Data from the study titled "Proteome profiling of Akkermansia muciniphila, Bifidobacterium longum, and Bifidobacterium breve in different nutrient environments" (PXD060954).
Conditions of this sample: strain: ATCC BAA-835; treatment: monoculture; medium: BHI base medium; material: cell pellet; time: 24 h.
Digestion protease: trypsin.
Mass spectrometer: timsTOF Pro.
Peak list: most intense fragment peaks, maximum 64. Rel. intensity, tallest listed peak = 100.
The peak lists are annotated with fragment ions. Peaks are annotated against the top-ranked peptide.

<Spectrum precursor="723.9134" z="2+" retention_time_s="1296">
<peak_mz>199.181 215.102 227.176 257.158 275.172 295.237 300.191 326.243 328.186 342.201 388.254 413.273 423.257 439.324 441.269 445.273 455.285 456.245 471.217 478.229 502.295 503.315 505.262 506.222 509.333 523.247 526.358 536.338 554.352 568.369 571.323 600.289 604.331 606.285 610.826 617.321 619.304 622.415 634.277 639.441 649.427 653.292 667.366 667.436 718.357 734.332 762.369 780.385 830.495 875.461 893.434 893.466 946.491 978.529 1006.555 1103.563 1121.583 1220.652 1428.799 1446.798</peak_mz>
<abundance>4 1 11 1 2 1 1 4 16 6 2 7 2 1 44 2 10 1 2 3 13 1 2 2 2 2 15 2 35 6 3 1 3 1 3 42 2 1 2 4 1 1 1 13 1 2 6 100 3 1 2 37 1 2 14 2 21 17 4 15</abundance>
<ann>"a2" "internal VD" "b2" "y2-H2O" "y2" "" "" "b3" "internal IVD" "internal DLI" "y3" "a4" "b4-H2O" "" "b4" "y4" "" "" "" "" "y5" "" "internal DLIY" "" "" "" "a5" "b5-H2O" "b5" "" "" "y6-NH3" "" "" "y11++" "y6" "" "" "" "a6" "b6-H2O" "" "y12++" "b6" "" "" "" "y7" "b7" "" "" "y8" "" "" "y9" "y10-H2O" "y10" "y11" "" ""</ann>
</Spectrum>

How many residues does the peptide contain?
13 residues.

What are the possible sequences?
- LIVDLIYN(deam)GGIQK: 99%

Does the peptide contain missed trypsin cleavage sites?
There are none.

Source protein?
Ketol-acid reductoisomerase (NADP(+)) (ilvC, B2URB8), residues 232 to 244.